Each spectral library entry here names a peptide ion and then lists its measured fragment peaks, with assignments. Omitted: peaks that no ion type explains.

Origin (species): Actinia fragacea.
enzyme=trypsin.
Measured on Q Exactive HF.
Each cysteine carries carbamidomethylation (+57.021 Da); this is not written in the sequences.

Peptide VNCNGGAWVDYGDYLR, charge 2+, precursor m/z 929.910
133.043 (I=18) = C(cam) immonium
159.091 (I=8) = W immonium
175.119 (I=21) = y(1)
214.118 (I=20) = b(2)
275.080 (I=18) = internal NC
374.147 (I=15) = b(3)
389.122 (I=7) = internal NCN
451.265 (I=31) = y(3)
623.313 (I=29) = y(5)
786.376 (I=70) = y(6)
901.403 (I=88) = y(7)
1000.472 (I=87) = y(8)
1186.550 (I=100) = y(9)
1257.590 (I=29) = y(10)
1314.610 (I=31) = y(11)
1371.629 (I=54) = y(12)
1485.677 (I=27) = y(13)
1486.671 (I=27) = y(13) 13C
1645.688 (I=7) = y(14)
Assignment confidence: 99%

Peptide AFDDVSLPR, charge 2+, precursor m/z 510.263
120.081 (I=100) = F immonium
175.118 (I=19) = y(1)
191.117 (I=63) = a(2)
219.112 (I=16) = b(2)
255.145 (I=13) = y(2)-NH3
272.171 (I=15) = y(2)
378.128 (I=6) = internal FDD
385.254 (I=6) = y(3)
472.286 (I=35) = y(4)
571.353 (I=27) = y(5)
686.379 (I=23) = y(6)
801.407 (I=60) = y(7)
Assignment confidence: 99%